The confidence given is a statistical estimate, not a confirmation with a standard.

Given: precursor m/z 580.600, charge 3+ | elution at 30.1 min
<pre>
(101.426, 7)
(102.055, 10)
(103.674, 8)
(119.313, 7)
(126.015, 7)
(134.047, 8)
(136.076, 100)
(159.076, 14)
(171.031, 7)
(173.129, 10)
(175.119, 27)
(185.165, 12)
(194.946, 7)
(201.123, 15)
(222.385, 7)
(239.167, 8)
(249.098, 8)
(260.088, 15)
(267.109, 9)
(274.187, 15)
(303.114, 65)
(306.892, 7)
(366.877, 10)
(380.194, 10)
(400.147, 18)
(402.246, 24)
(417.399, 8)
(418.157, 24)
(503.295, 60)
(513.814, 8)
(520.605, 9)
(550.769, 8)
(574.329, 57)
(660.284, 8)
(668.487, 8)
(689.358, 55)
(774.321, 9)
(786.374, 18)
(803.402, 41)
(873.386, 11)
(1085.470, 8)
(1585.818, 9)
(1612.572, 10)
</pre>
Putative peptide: TGSGDIENYNDATQVR - 0.99
Modifications: none | Calculated mass: 1738.7758 Da | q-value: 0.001 | Observed mass: 1738.778 Da
Fragment ions:
* 102.055 = imm. E
* 136.076 = imm. Y
* 159.076 = b2
* 175.119 = y1
* 260.088 = int(SGD)
* 274.187 = y2
* 400.147 = b5-H2O
* 402.246 = y3
* 418.157 = b5
* 503.295 = y4
* 574.329 = y5
* 660.284 = b7
* 689.358 = y6
* 774.321 = b8
* 786.374 = y7-NH3
* 803.402 = y7

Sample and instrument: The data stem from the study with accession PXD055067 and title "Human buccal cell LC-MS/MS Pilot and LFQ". Sample origin: Homo sapiens. Recorded for this sample: material: buccal epithelial cells; clinical group: schizophrenia. The proteins underwent trypsin digestion. Setup: Q Exactive HF-X, HCD.